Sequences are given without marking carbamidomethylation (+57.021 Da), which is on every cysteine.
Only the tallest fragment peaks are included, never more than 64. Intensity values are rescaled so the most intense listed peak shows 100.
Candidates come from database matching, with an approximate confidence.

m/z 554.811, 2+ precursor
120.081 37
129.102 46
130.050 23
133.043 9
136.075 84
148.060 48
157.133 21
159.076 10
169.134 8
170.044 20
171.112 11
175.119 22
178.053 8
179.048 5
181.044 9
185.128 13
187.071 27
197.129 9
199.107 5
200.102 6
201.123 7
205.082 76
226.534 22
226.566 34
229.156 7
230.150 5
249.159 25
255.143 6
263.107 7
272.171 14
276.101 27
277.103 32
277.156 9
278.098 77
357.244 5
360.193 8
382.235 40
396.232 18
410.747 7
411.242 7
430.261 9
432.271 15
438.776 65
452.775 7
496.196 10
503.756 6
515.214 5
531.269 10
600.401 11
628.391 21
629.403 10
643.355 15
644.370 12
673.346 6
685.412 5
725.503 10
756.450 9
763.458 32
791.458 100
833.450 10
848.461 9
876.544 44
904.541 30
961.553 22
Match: FKRPVYIGE (99%)
PTMs: none | Elemental formula: C53H81N13O13 | Theoretical neutral mass: 1107.6077 Da | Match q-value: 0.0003 | Species: Fervidobacterium changbaicum | Neutral mass: 1107.607 Da | Peptide ends: one end was not made by the enzyme | Order taken from the database: F1-K2, P4-V5
Ions assigned: 120.08: F immonium | 130.05: y1-H2O | 136.08: Y immonium | 148.06: y1 | 187.07: y2-H2O | 205.08: y2 | 360.19: internal PVY | 396.23: b6 2+ | 432.27: b3 | 452.78: b7 2+ | 600.40: a5 | 628.39: b5 | 763.46: a6 | 791.46: b6 | 833.45: y7 | 876.54: a7 | 904.54: b7 | 961.55: b8

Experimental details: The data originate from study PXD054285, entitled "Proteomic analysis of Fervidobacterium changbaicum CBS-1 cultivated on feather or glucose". Organism(s): Fervidobacterium changbaicum. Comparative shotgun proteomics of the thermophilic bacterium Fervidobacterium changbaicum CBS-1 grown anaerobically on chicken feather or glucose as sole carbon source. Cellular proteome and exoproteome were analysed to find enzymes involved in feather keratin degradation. Bead-beating protein extraction, short SDS-PAGE migration, single band excision, cysteine alkylation, trypsin digestion; Exploris 480 data-dependent acquisition, label-free spectral counting. Enzyme: trypsin. The mass spectrometer used for acquisition was Orbitrap Exploris 480.